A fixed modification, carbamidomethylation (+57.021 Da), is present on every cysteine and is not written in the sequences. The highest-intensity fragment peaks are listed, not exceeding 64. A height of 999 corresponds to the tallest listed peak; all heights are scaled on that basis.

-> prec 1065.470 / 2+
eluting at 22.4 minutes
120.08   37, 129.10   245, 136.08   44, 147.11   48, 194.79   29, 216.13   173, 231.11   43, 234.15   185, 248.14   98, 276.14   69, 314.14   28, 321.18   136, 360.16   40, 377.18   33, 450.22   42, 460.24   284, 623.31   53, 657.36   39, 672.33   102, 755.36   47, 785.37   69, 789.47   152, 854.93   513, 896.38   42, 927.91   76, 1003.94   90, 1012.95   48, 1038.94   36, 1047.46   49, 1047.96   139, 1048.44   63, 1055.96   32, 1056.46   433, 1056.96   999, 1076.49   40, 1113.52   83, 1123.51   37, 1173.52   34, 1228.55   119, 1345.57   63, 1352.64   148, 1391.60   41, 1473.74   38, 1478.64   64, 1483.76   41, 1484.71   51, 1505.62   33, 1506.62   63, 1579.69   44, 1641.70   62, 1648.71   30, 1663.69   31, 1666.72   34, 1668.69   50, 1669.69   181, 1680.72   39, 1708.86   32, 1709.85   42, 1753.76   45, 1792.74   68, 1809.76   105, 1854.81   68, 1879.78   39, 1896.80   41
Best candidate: QFTSSTSYN[+0.9840]RGDSTFESKS, confident
Chemical formula: C89H132N24O37
Calculated monoisotopic mass: 2128.9185 Da
Observed mass: 2128.925 Da
Order not fixed by the main ion series: Q1-F2, G11-D12, S13-F15
Labelled peaks: 1056.96 p-NH3++, 1056.46 p-H2O++, 234.15 y2, 216.13 y2-H2O, 321.18 y3, 1228.55 y11, 1809.76 b16, 248.14 a2, 1003.94 b18-H2O++, 1113.52 y10, 927.91 y17++, 276.14 b2, 785.37 y7, 1792.74 b16-NH3, 1854.81 y17, 1478.64 y13, 1345.57 b12, 1012.95 b18++, 1753.76 y16, 136.08 Imm-Y, 1579.69 y14, 896.38 b16-H2O++, 450.22 y4, 1391.60 y12, 1896.80 b17, 360.16 b3-NH3, 1680.72 b15, 1879.78 b17-NH3, 120.08 Imm-F, 1666.72 y15, 1173.52 b10, 377.18 b3, 1663.69 b15-NH3, 1648.71 y15-H2O

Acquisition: The sample was obtained from Homo sapiens. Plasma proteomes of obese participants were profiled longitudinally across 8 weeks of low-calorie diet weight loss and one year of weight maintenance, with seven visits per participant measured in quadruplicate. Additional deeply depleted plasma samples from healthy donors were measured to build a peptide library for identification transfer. Frag. method: HCD.